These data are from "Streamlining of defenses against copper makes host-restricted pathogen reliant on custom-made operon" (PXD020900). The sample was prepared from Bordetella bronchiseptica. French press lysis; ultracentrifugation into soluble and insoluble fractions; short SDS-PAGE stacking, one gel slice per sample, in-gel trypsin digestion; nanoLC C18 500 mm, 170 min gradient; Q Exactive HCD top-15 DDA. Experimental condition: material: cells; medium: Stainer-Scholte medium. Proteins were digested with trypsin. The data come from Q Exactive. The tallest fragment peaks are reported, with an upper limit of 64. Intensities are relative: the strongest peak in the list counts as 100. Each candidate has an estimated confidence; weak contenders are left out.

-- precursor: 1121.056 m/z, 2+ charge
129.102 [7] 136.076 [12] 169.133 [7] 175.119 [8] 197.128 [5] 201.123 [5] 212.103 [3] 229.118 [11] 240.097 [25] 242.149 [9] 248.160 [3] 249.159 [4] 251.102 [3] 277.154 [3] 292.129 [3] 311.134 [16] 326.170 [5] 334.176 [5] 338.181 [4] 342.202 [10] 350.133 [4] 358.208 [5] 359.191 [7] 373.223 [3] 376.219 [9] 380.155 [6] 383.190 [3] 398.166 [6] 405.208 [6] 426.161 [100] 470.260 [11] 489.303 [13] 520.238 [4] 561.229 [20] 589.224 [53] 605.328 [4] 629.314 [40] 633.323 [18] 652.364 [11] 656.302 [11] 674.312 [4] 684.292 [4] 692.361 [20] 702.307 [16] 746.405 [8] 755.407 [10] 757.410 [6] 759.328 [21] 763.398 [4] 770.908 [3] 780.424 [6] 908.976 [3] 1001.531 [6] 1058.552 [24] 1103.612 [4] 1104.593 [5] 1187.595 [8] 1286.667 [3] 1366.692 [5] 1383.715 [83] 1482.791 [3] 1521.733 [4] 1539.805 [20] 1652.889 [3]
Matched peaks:
- 175.119: y1 +R
- 338.181: y2 +Y
- 629.314: y5 +PGH
- 757.410: y6 +K
- 1001.531: y8 +PF
- 1058.552: y9 +G
- 1187.595: y10 +E
- 1286.667: y11 +V
- 1383.715: y12 +P
- 692.361: y12++
- 1482.791: y13 +V
- 1539.805: y14 +G
- 1652.889: y15 +I
- 240.097: b2 +[Gln->pyro-Glu]-QQ
- 311.134: b3 +A
- 426.161: b4 +D
- 589.224: b5 +Y
- 702.307: b6 +I
- 759.328: b7 +G
- 1366.692: y12-NH3
- 684.292: b6-H2O
- 212.103: a2
- 398.166: a4
- 561.229: a5
- 674.312: a6
- 169.133: internal VP-CO
- 197.128: internal VP
- 201.123: internal VE-CO
- 229.118: internal VE
- 249.159: internal YI-CO
- 277.154: internal YI
- 326.170: internal PVE
- 334.176: internal YIG
- 350.133: internal ADY
- 373.223: internal PFK
- 383.190: internal PVEG
- 136.076: Imm-Y
Match: [Gln->pyro-Glu]-QQADYIGVPVEGPFKPGHYR 0.99
Molecular formula: C104H149N27O29; Theoretical neutral mass: 2240.1015 Da; Bond coverage: 15 of 19; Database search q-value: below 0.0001; Precursor neutral mass: 2240.097 Da; Order not fixed by the main ion series: Q1-Q2, P13-F14, P16-H18